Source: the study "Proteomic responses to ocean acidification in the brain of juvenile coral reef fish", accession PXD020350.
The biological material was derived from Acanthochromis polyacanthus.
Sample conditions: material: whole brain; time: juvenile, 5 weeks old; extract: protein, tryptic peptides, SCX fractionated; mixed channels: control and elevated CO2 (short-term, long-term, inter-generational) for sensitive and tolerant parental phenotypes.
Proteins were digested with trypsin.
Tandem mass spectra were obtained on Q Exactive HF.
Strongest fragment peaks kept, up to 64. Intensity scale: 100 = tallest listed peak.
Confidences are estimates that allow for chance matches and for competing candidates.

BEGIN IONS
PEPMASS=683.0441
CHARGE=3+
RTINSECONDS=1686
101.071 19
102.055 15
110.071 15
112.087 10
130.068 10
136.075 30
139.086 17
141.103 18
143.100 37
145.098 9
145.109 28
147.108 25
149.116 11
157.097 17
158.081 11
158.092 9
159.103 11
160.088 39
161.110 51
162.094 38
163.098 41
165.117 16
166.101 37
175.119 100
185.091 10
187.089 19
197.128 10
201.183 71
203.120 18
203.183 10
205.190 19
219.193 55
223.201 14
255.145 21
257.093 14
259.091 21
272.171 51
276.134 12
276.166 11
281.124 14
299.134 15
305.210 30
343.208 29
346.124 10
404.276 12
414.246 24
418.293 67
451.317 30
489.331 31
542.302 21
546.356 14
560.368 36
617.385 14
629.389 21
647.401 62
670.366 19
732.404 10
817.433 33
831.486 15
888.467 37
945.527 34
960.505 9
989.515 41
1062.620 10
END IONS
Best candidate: [iTRAQ8plex]-LAASPSNLTAFQQAAPR, confident
Elemental formula: C83[13C]7H147N26[15N]O27 | Monoisotopic mass: 2046.1165 Da | Mass error: -2.9 ppm | Cleavages seen: 15 of 16 | Observed mass: 2046.110 Da | Order not shown by the fragments: P5-S6
Annotated peaks: y1 175.119; b1 418.293; b4 647.401; y2 272.171; y9 989.515; y8 888.467; b3 560.368; b7 945.527; y7 817.433; b2 489.331; intact tag 305.210; y3 343.208; y4 414.246; b4-H2O 629.389; y5 542.302; y2-NH3 255.145; y6 670.366; imm(Q) 101.071; int(SP-CO) 157.097; b6 831.486; int(PSN) 299.134; int(PSN-H2O) 281.124; int(FQ) 276.134; int(SP) 185.091; imm(R-NH3) 112.087; y1-NH3 158.092